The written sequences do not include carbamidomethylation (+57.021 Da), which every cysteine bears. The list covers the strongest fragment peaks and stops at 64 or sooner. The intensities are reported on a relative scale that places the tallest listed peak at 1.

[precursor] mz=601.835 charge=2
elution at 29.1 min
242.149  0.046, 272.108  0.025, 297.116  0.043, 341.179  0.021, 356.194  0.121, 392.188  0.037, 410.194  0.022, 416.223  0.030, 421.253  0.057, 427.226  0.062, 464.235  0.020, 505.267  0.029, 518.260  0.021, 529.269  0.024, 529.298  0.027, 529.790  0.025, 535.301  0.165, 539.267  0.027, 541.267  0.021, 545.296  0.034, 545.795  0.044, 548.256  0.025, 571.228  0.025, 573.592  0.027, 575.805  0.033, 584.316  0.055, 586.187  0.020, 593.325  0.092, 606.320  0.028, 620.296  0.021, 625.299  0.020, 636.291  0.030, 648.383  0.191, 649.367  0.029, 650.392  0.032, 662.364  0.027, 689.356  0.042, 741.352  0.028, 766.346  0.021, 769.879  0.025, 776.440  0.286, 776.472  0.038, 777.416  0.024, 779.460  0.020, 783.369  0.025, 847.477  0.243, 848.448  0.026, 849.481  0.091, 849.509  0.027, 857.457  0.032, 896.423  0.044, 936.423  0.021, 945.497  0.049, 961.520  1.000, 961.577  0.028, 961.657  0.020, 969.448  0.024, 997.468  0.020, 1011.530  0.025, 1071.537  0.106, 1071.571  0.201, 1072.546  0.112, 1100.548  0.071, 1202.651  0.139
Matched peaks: 421.253 y3 | 535.301 y4 | 648.383 y5 | 776.440 y6 | 847.477 y7 | 961.520 y8 | 545.296 y9++ | 242.149 b2 | 356.194 b3 | 427.226 b4 | 1072.546 y9-NH3 | 1011.530 b9-NH3 | 593.325 p-NH3++ | 545.795 y9++ isotope
Suggested sequence: LQNAQINFVR - 99%
Formula: C53H87N17O15; Bonds covered: 7 of 9; From protein: Type I secretion outer membrane protein RsaFa (rsaFa, A0A0H3C731); Location: 402-411; Cleavage: one end was not made by the enzyme; Order not fixed by the main ion series: F8-R10

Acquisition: This one is from Caulobacter vibrioides NA1000. Sample conditions: strain: NA1000; medium: PYE. The proteins had been digested by trypsin. Recorded on timsTOF Pro.